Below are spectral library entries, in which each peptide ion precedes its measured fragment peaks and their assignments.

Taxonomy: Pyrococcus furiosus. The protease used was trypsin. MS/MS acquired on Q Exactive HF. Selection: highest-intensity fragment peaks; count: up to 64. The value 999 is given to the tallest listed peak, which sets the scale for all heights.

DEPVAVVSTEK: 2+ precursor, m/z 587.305
120.081  75
147.111  80 y(1)
169.133  917 int(PV-CO)
181.061  123
197.128  252 int(PV)
206.638  999
209.775  67
217.081  418 a(2)
245.077  94 b(2)
268.166  143 int(PVA)
303.526  113
464.235  154 y(4)
515.637  70
563.299  139 y(5)
662.375  101 y(6)
676.983  79
733.407  684 y(7)
832.465  111 y(8)
929.531  145 y(9)
P(correct): 0.99

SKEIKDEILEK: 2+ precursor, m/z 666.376
127.206  51
129.103  999 y(1)-H2O
130.087  93 y(1)-NH3
147.113  144 y(1)
206.723  921
216.135  272 b(2)
258.145  72 y(2)-H2O
276.157  71 y(2)
327.168  119 b(3)-H2O
345.179  98 b(3)
359.030  175
507.416  55
628.551  57
746.389  80 y(6)
874.478  140 y(7)
987.579  105 y(8)
1052.986  72
P(correct): 0.99

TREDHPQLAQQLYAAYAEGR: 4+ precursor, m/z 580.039
110.071  128 immonium H
110.452  51
115.087  75
119.029  120
120.081  156
129.090  187
133.086  64
136.076  999 immonium Y
159.092  55
173.129  59
175.119  143 y(1)
185.129  133 int(LA)
206.635  836
207.114  89
232.140  140 y(2)
385.965  77
432.221  133 y(4)
432.700  113 b(7)²⁺
481.525  54
489.241  469 b(8)²⁺
516.289  372
524.763  416 b(9)²⁺
533.279  93
538.293  83
588.791  363 b(10)²⁺
595.285  310 y(5)
597.307  239
597.795  90
615.362  68
639.293  154 b(5)
652.820  717 b(11)²⁺
666.327  269 y(6)
709.357  68 b(12)²⁺
737.351  307 y(7)
876.441  76
877.429  89
900.427  156 y(8)
975.523  67
1180.287  60
1666.309  72
1779.332  65
2143.390  79
P(correct): 0.99

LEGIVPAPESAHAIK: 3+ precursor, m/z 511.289
110.072  110 immonium H
113.432  64
120.081  85
129.102  123 y(1)-H2O
130.086  88 y(1)-NH3
133.086  58
136.075  65
140.082  61
141.102  351 int(PA-CO)
143.118  85 int(GI-CO)
147.113  138 y(1)
155.300  79
169.097  272 int(PA)
170.803  72
171.113  269 int(GI)
187.070  78 int(EG)
199.108  94 int(PE-CO)
206.702  999
215.140  497 a(2)
215.817  62
227.102  112 int(PE)
243.134  207 b(2)
284.115  67
300.155  340 b(3)
364.534  63
426.732  391 y(8)²⁺
468.295  80 y(4)
491.726  70
522.237  70
626.363  166 y(6)
852.450  379 y(8)
923.491  80 y(9)
1020.535  299 y(10)
P(correct): 0.99

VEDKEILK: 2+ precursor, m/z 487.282
121.528  49
129.102  415 y(1)-H2O
130.086  235 y(1)-NH3
147.113  372 y(1)
160.044  50
181.837  63
201.124  438 a(2)
206.801  999
210.023  57
217.222  53
226.119  72
229.118  140 b(2)
231.459  51
244.129  77 int(DK)
260.197  116 y(2)
393.890  117
408.474  50
428.740  99 y(7)-H2O²⁺
519.684  62
601.281  106 b(5)
615.300  93
745.442  242 y(6)
870.479  66
874.478  124 y(7)
P(correct): 0.99

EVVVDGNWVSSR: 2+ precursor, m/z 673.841
110.071  91
112.087  56 immonium R-NH3
120.081  281
127.087  36
129.102  206
130.086  68
130.730  35
136.076  261
143.119  56
147.113  46
159.091  59 immonium W
171.150  317 int(VV-CO)
175.119  403 y(1)
177.103  166
183.113  293
185.092  58
198.088  38
199.144  48 int(VV)
201.123  999 a(2)
206.512  411
211.108  155 b(2)-H2O
224.103  55
229.118  895 b(2)
255.146  42
282.181  59
287.099  46 int(DGN)
310.175  170 b(3)-H2O
328.185  154 b(3)
349.184  193 y(3)
360.104  36
436.716  168
442.273  34
445.184  46
448.248  90 y(4)
458.235  216
475.131  50
493.257  391
527.219  40
615.292  59
615.794  70
634.332  73 y(5)
694.367  41
721.309  45
748.928  38
805.394  660 y(7)
816.368  39
856.390  44
903.402  43 y(8)-NH3
920.420  815 y(8)
1019.486  644 y(9)
1118.555  277 y(10)
P(correct): 0.99